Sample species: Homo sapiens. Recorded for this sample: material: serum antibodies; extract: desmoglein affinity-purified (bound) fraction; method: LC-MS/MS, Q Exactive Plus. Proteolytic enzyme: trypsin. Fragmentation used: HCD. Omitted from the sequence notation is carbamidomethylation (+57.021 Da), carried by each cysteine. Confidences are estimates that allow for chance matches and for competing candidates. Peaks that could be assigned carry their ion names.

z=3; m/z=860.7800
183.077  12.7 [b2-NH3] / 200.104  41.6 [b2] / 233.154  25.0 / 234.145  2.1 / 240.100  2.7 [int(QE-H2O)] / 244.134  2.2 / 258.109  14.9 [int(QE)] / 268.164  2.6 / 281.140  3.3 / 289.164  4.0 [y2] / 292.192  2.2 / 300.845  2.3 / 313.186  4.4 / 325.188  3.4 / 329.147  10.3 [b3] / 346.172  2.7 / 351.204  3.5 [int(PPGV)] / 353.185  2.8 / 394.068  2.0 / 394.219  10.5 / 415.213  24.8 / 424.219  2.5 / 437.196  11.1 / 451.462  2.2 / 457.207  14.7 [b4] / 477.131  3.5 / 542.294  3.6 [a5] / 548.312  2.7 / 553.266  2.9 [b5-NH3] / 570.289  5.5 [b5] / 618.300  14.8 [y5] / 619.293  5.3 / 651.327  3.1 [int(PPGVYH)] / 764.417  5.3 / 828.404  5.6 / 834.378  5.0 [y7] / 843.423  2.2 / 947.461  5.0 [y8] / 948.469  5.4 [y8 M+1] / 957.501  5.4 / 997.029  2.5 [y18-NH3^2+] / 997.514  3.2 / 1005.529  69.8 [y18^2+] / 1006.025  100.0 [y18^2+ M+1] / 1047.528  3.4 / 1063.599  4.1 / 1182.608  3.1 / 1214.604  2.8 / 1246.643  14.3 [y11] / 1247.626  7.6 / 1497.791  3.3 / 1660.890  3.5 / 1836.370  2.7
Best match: AQEQIPPGVYHISLVLTDSQNNR as its M+1 isotope
How sure: 90%
Modifications: none | Chemical formula: C112H179N33O37 | Theoretical neutral mass: 2578.3140 Da | Protein's organism: Homo sapiens | Observed mass: 2579.318 Da (M+1 peak) | Stretches of unproven order: A1-Q2, P6-I12, S13-V15, T17-D18, S19-N21, N22-R23